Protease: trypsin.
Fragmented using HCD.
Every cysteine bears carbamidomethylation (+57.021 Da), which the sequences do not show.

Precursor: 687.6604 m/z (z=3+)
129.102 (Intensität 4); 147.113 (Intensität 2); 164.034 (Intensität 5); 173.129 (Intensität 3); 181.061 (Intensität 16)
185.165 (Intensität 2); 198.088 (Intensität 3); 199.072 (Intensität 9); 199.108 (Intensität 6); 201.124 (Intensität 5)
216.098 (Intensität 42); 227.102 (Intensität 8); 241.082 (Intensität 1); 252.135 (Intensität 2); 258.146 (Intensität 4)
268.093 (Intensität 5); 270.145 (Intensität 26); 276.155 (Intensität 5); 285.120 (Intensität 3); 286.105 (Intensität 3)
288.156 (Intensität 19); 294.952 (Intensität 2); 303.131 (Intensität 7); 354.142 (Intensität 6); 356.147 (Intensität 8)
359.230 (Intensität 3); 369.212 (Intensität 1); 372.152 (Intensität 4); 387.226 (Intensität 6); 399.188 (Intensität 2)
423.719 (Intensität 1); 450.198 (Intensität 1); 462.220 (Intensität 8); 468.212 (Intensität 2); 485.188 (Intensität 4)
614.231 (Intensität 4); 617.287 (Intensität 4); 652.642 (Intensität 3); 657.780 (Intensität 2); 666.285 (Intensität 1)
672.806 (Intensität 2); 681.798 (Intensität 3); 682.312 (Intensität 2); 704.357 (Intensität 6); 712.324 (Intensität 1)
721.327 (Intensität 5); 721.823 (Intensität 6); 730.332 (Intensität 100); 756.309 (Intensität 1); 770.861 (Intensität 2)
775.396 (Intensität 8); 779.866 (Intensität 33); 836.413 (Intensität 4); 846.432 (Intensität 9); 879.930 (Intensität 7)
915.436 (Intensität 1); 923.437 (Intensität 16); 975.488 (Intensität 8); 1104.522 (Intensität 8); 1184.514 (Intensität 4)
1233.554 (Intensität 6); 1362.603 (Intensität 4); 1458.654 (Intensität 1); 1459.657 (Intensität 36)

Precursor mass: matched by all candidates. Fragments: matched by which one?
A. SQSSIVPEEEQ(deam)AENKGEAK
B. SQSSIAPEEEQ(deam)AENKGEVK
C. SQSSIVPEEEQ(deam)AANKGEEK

The answer is SQSSIVPEEEQ(deam)AANKGEEK, option C.

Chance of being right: 99%
Ion assignments:
* 147.113 = y1
* 276.155 = y2
* 462.220 = y4
* 704.357 = y6
* 775.396 = y7
* 846.432 = y8
* 423.719 = y8++
* 975.488 = y9
* 1104.522 = y10
* 1233.554 = y11
* 617.287 = y11++
* 1362.603 = y12
* 681.798 = y12++
* 1459.657 = y13
* 730.332 = y13++
* 779.866 = y14++
* 836.413 = y15++
* 879.930 = y16++
* 923.437 = y17++
* 216.098 = b2
* 303.131 = b3
* 129.102 = y1-H2O
* 258.146 = y2-H2O
* 672.806 = y12-H2O++
* 721.327 = y13-H2O++
* 721.823 = y13-NH3++
* 770.861 = y14-H2O++
* 198.088 = b2-H2O
* 199.072 = b2-NH3
* 285.120 = b3-H2O
* 286.105 = b3-NH3
* 372.152 = b4-H2O
* 173.129 = internal SI-CO
* 199.108 = internal PE-CO
* 201.124 = internal SI
* 227.102 = internal PE
* 270.145 = internal SSI-H2O
* 288.156 = internal SSI
* 356.147 = internal PEE
* 387.226 = internal SSIV
* 485.188 = internal PEEE
* 614.231 = internal PEEEQ(deam)